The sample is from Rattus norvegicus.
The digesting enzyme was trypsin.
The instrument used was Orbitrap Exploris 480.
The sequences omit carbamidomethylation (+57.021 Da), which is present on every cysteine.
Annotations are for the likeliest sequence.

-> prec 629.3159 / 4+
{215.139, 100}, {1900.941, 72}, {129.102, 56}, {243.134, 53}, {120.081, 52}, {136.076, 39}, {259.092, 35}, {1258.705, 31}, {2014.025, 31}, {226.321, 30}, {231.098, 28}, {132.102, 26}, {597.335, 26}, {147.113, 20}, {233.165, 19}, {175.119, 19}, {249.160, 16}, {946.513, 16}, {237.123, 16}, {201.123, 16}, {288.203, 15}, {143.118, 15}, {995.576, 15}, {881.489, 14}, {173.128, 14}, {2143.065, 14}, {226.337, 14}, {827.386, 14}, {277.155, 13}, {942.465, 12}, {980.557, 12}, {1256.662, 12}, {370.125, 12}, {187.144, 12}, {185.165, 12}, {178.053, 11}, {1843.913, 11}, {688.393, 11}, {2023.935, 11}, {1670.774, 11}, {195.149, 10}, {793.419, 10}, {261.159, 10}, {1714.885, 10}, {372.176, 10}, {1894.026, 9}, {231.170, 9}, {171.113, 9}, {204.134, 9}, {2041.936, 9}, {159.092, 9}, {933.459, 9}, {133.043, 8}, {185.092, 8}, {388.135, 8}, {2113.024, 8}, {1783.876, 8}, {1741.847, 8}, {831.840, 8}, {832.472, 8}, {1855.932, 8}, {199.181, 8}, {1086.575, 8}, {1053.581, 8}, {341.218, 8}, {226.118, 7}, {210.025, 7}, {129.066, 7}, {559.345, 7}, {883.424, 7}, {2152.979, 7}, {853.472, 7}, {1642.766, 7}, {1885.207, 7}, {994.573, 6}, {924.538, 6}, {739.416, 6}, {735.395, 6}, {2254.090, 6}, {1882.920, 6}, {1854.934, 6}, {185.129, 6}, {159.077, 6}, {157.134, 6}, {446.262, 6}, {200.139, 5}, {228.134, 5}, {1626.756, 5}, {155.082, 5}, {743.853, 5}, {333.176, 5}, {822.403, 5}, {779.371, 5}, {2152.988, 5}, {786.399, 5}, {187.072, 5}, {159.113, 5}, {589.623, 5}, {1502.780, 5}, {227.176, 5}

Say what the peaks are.
ion	m/z
imm. F	120.081
y1	132.102
a2	215.139
y2	231.170
b2	243.134
int(EEE-H2O)	370.125
b3	372.176
int(EEE)	388.135
y14++	793.419
y7	832.472
y17-NH3++	942.465
y8	946.513
y15	1714.885
y16	1843.913
y17-H2O	1882.920
y17	1900.941
y18	2014.025
y19	2143.065
y20-H2O	2254.090

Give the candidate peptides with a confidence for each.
{"IEEELGEEARFAGHNFRNPSVL": "near certain"}

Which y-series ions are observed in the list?
y1, y2, y7, y8, y14, y15, y16, y17, y18 and y19.